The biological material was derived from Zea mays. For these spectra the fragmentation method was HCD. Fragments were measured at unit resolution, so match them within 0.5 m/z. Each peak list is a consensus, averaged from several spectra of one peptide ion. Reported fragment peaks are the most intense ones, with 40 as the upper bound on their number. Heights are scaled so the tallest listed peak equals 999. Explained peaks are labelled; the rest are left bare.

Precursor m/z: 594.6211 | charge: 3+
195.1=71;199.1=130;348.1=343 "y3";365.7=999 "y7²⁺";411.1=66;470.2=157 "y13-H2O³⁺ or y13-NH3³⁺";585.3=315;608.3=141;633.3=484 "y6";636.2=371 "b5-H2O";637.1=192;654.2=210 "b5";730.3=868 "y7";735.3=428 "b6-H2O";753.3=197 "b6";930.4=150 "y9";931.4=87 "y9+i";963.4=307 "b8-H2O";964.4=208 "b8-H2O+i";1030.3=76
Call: ENIC(+57.02)HVVEAPADVSNK (highly likely, 90%)
Modified residues: carbamidomethylation on C4
Formula: C74H120N22O27S
Calculated mass: 1780.8414 Da
Explained intensity: 83%
Order not shown by the fragments: E1-H5, E8-A9, A11-V13, S14-K16